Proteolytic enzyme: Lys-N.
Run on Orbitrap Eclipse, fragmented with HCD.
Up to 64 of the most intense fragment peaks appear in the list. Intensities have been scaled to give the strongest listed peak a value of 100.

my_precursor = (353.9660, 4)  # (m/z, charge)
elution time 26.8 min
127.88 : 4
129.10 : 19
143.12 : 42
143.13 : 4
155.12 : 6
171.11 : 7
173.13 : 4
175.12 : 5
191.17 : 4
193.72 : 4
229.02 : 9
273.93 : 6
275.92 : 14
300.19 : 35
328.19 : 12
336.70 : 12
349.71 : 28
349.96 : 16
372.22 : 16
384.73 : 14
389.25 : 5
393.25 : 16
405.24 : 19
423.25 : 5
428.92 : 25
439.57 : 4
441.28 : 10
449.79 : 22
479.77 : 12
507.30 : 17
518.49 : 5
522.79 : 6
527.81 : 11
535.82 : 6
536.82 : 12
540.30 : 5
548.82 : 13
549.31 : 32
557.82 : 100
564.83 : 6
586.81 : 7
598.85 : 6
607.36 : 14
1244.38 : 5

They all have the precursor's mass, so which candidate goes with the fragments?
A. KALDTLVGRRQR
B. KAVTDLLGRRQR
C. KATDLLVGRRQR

Answer: B
Matched b and y ions: 5 for A, 11 for B and 5 for C.

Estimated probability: 0.99
What each peak is:
143.12 AV-CO internal
171.11 AV internal
175.12 y1
300.19 y7(3+)
328.19 y5-NH3(2+)
336.70 y5(2+)
349.71 p-NH3(4+)
349.96 p-NH3(4+) isotope
372.22 y9(3+)
384.73 y6-NH3(2+)
393.25 y6(2+)
405.24 y10(3+)
428.92 y11(3+)
441.28 y7-NH3(2+)
449.79 y7(2+)
507.30 y8(2+)
548.82 y9-H2O(2+)
549.31 y9-NH3(2+)
557.82 y9(2+)
598.85 y10-NH3(2+)
607.36 y10(2+)